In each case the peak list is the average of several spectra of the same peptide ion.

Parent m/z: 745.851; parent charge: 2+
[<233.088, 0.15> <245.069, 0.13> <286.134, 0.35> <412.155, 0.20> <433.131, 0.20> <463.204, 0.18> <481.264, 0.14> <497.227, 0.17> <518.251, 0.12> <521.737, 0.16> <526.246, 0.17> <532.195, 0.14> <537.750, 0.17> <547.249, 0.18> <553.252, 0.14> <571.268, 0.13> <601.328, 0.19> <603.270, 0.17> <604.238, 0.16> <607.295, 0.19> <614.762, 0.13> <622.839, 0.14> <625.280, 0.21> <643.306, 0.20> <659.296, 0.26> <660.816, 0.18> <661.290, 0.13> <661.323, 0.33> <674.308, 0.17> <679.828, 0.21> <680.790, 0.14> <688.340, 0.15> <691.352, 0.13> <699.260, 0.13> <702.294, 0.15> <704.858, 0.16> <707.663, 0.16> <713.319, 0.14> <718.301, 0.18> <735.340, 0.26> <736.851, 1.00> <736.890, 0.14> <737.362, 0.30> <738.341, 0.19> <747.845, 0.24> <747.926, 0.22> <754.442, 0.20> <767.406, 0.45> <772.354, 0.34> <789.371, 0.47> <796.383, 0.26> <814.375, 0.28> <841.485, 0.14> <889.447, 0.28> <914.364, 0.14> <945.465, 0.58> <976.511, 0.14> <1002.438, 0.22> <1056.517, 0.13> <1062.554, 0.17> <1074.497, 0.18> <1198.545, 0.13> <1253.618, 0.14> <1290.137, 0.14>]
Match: GLDMEGVQQHYTL
Probability correct: 0.99
Elemental formula: C64H99N17O22S; Calculated monoisotopic mass: 1489.6871 Da; Cleavages seen: 5 of 12; Residues whose order the peaks leave open: G1-D3, G6-V7, Q9-L13
Peak annotations:
[<233.088, 0.15> [unknown] <245.069, 0.13> [unknown] <286.134, 0.35> [b3] <412.155, 0.20> [unknown] <433.131, 0.20> [int. DMEG] <463.204, 0.18> [unknown] <481.264, 0.14> [unknown] <497.227, 0.17> [unknown] <518.251, 0.12> [unknown] <521.737, 0.16> [unknown] <526.246, 0.17> [unknown] <532.195, 0.14> [unknown] <537.750, 0.17> [y9++] <547.249, 0.18> [unknown] <553.252, 0.14> [unknown] <571.268, 0.13> [unknown] <601.328, 0.19> [unknown] <603.270, 0.17> [y10++] <604.238, 0.16> [unknown] <607.295, 0.19> [unknown] <614.762, 0.13> [unknown] <622.839, 0.14> [unknown] <625.280, 0.21> [unknown] <643.306, 0.20> [y5-H2O] <659.296, 0.26> [unknown] <660.816, 0.18> [unknown] <661.290, 0.13> [unknown] <661.323, 0.33> [y5] <674.308, 0.17> [a7] <679.828, 0.21> [unknown] <680.790, 0.14> [unknown] <688.340, 0.15> [unknown] <691.352, 0.13> [unknown] <699.260, 0.13> [unknown] <702.294, 0.15> [b7] <704.858, 0.16> [unknown] <707.663, 0.16> [unknown] <713.319, 0.14> [unknown] <718.301, 0.18> [unknown] <735.340, 0.26> [unknown] <736.851, 1.00> [unknown] <736.890, 0.14> [unknown] <737.362, 0.30> [unknown] <738.341, 0.19> [unknown] <747.845, 0.24> [unknown] <747.926, 0.22> [unknown] <754.442, 0.20> [unknown] <767.406, 0.45> [unknown] <772.354, 0.34> [y6-NH3] <789.371, 0.47> [y6] <796.383, 0.26> [unknown] <814.375, 0.28> [unknown] <841.485, 0.14> [unknown] <889.447, 0.28> [unknown] <914.364, 0.14> [unknown] <945.465, 0.58> [y8] <976.511, 0.14> [unknown] <1002.438, 0.22> [unknown] <1056.517, 0.13> [unknown] <1062.554, 0.17> [unknown] <1074.497, 0.18> [y9] <1198.545, 0.13> [unknown] <1253.618, 0.14> [unknown] <1290.137, 0.14> [unknown]]

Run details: Sample organism: Zea mays. The data were collected using CID fragmentation.